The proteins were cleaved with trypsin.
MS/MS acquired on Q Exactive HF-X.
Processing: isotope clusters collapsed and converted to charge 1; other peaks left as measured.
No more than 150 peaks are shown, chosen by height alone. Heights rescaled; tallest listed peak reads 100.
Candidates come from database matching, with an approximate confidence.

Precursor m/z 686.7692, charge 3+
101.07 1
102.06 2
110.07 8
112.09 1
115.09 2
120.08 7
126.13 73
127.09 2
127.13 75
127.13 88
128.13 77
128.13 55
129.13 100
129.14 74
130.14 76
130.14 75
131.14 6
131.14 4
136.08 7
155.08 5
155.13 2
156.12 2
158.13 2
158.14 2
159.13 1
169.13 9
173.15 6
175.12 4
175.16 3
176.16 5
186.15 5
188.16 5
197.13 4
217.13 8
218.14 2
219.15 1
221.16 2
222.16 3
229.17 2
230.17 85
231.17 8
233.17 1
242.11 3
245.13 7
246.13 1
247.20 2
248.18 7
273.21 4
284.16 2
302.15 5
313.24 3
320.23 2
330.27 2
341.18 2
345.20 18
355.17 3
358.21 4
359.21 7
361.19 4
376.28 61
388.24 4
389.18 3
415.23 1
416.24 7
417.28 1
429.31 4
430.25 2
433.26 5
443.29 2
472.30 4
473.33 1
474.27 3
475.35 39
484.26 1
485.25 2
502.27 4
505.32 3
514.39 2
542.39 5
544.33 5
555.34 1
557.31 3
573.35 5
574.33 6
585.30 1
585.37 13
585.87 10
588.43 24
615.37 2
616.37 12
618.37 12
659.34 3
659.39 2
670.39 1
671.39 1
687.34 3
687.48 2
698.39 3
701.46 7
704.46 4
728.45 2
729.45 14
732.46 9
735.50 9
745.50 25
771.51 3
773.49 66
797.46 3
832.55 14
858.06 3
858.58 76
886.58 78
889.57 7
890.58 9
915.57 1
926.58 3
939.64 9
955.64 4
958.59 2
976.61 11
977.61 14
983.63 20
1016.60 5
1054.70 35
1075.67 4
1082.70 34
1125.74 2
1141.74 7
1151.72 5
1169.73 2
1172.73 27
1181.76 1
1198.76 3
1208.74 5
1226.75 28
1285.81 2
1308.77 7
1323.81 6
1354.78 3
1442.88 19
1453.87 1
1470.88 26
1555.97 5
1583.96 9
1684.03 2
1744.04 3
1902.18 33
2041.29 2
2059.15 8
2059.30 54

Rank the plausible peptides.
[TMT6plex]-DAK[TMT6plex]IPVSGPFLVK[TMT6plex]
Est. probability: 99%
Alternative assignments: n/a

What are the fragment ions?
376.28,y1
475.35,y2
588.43,y3
735.50,y4
832.55,y5
889.57,y6
976.61,y7
1075.67,y8
1172.73,y9
1285.81,y10
345.20,b1
416.24,b2
773.49,b3
886.58,b4
983.63,b5
1082.70,b6
1169.73,b7
585.37,b7^2
1226.75,b8
1323.81,b9
1470.88,b10
1583.96,b11
958.59,y7-18
1151.72,b7-18
1208.74,b8-18
388.24,a2
745.50,a3
858.58,a4
955.64,a5
1054.70,a6
1141.74,a7
1198.76,a8
1442.88,a10
1555.97,a11
127.09,GP-28 internal
155.08,GP internal
169.13,PV-28 internal
197.13,PV internal
217.13,PF-28 internal
242.11,SGP internal
245.13,PF internal
284.16,PVS internal
302.15,GPF internal
341.18,PVSG internal
358.21,PFL internal
389.18,SGPF internal
415.23,GPFL internal
429.31,AK[TMT6plex] internal
542.39,AK[TMT6plex]I internal
585.30,PVSGPF internal
120.08,imm(F)
230.17,tag ion
126.13,tag reporter
127.13,tag reporter
127.13,tag reporter
128.13,tag reporter
128.13,tag reporter
129.13,tag reporter
129.14,tag reporter
130.14,tag reporter
130.14,tag reporter
131.14,tag reporter
131.14,tag reporter
218.14,PF-28 internal+i
231.17,tag ion+i
246.13,PF internal+i
585.87,b7^2+i

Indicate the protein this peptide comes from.
Insulin-like growth factor 2 mRNA-binding protein 3 (IGF2BP3, O00425), residues 24 to 36.